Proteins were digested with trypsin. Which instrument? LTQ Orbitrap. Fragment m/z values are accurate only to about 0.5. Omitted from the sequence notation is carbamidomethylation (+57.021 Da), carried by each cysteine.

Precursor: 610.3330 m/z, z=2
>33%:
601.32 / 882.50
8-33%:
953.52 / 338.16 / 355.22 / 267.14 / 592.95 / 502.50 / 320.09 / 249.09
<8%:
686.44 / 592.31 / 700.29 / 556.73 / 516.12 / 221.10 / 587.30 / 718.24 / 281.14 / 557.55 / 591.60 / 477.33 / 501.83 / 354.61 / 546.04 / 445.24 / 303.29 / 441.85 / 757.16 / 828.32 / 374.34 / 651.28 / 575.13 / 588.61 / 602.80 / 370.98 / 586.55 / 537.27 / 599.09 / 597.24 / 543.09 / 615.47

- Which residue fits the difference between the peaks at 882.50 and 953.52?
  The gap comes to 71.02. The residue that fits is alanine (A), residue mass 71.04.

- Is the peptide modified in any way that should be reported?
  No reportable modification.

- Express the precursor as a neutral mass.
  With 1.00728 as the proton mass, (m/z − 1.00728) × 2 = 1218.651 Da.

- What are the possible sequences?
  EHAPVALGAAGAR (firm)

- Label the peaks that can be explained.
  b2-H2O (249.09), b2 (267.14), b3-H2O (320.09), b3 (338.16), y5 (445.24), b5-H2O (516.12), b6-H2O (587.30), precursor-H2O²⁺ (601.32), y8 (686.44), b7-H2O (700.29), b7 (718.24), y10 (882.50), y11 (953.52)

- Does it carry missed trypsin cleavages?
  The peptide contains none.

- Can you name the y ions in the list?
  y5, y8, y10 and y11.

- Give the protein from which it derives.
  3-isopropylmalate dehydratase (Os02g0655300, A3A9R2), residues 154 to 166 (shared; other genes: 1).